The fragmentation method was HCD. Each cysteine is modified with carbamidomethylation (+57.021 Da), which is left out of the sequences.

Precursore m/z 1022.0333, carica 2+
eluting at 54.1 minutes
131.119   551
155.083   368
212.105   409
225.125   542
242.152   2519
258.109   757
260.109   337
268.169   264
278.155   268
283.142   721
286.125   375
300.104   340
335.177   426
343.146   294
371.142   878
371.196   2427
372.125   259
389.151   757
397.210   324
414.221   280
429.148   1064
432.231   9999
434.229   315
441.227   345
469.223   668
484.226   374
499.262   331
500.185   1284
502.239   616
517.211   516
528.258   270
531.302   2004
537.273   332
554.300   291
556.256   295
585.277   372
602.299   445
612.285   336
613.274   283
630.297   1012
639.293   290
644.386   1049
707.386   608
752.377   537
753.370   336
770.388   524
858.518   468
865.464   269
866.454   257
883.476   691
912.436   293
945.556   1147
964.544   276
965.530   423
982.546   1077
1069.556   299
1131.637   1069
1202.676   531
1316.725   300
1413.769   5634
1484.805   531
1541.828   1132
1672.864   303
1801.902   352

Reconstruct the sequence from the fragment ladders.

The precursor at m/z 1022.0333 with charge 2+ has a neutral mass of 2042.052 Da.

Reading the y ions from the C-terminus, with water plus a proton (19.018) as the start:
y2 278.155: +259.137 = a gap (could be K + M, in either order)
y3 335.177: +57.022 = G
y4 432.231: +97.054 = P
y5 531.302: +99.071 = V
y6 644.386: +113.084 = L/I
y8 858.518: +214.132 = a gap (could be L/I + T, in either order)
y9 945.556: +87.038 = S
y10 1131.637: +186.081 = W
y11 1202.676: +71.039 = A
y12 1316.725: +114.049 = N
y13 1413.769: +97.044 = P
y14 1484.805: +71.036 = A
y15 1541.828: +57.023 = G
y16 1672.864: +131.036 = M
y17 1801.902: +129.038 = E
Last y ion to MH+: 241.16 = a gap (could be L/I + Q, in either order)

b ions in order from the N-terminus, measured from a proton (1.007):
b2 242.152: +241.145 = a gap (could be L/I + Q, in either order)
b3 371.196: +129.044 = E
b4 502.239: +131.043 = M
b? 630.297: +128.058 = a gap (could be Q, or A + G, in either order)
b? 912.436: +282.139 = unidentified residues

Putting the steps together: <241.145>EMGAPNAWS<214.132>LVPG<259.137>. This is not a full sequence. L = Leu or Ile.

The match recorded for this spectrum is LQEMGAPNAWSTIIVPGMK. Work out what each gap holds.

LQ weighs 241.143, for the gap of 241.145.
TI weighs 214.132, for the gap of 214.132.
MK weighs 259.135, for the gap of 259.137.
The peptide's calculated mass is 2042.033 Da.

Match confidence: 90%
Peak labels: 155.083 [internal PG]; 212.105 [internal PN]; 225.125 [b2-NH3]; 242.152 [b2]; 258.109 [internal QE]; 260.109 [internal MGA]; 278.155 [y2]; 283.142 [internal APN]; 286.125 [internal PGM]; 335.177 [y3]; 371.142 [internal QEM-H2O]; 371.196 [b3]; 389.151 [internal QEM]; 414.221 [y4-H2O]; 432.231 [y4]; 469.223 [internal PNAW]; 484.226 [b4-H2O]; 502.239 [b4]; 531.302 [y5]; 556.256 [internal PNAWS]; 602.299 [a6]; 612.285 [b6-H2O]; 613.274 [b6-NH3]; 630.297 [b6]; 644.386 [y6]; 707.386 [y13++]; 858.518 [y8]; 912.436 [b9]; 945.556 [y9]; 1131.637 [y10]; 1202.676 [y11]; 1316.725 [y12]; 1413.769 [y13]; 1484.805 [y14]; 1541.828 [y15]; 1672.864 [y16]; 1801.902 [y17]